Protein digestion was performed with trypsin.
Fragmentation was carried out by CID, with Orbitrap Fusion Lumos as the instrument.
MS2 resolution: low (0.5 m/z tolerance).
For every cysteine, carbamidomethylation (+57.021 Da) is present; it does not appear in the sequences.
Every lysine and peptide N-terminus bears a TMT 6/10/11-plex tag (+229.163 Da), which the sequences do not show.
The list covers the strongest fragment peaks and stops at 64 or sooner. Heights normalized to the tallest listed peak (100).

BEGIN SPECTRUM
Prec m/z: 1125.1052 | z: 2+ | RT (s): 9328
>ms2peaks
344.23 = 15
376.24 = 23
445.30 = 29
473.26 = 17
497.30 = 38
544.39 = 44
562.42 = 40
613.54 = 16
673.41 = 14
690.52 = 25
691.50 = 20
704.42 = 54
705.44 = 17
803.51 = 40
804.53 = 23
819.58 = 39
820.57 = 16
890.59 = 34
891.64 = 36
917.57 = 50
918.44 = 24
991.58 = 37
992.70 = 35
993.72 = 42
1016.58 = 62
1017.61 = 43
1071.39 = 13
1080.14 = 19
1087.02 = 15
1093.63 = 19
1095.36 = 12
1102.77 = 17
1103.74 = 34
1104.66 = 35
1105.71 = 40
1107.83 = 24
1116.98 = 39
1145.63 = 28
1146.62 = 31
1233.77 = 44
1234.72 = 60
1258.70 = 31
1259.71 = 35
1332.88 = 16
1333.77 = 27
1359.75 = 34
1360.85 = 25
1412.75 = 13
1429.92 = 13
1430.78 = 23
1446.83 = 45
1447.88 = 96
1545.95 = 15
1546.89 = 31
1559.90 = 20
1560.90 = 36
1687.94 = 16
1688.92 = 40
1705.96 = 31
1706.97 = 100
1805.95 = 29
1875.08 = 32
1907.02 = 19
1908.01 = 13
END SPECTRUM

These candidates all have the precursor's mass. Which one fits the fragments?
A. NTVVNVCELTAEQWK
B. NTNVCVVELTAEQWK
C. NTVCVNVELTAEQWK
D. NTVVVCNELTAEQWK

Selected: C, NTVCVNVELTAEQWK.

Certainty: almost certain
Peak annotations: 376.24 (y1); 562.42 (y2); 690.52 (y3); 819.58 (y4); 890.59 (y5); 991.58 (y6); 1104.66 (y7); 1233.77 (y8); 1332.88 (y9); 1446.83 (y10); 1545.95 (y11); 1705.96 (y12); 344.23 (b1); 445.30 (b2); 544.39 (b3); 704.42 (b4); 803.51 (b5); 917.57 (b6); 1016.58 (b7); 1145.63 (b8); 1258.70 (b9); 1359.75 (b10); 1430.78 (b11); 1559.90 (b12); 1687.94 (b13); 673.41 (y3-NH3); 1412.75 (b11-H2O); 1116.98 (precursor-NH3++); 705.44 (b4 iso1); 804.53 (b5 iso1); 820.57 (y4 iso1); 918.44 (b6 iso1); 1017.61 (b7 iso1); 1360.85 (b10 iso1)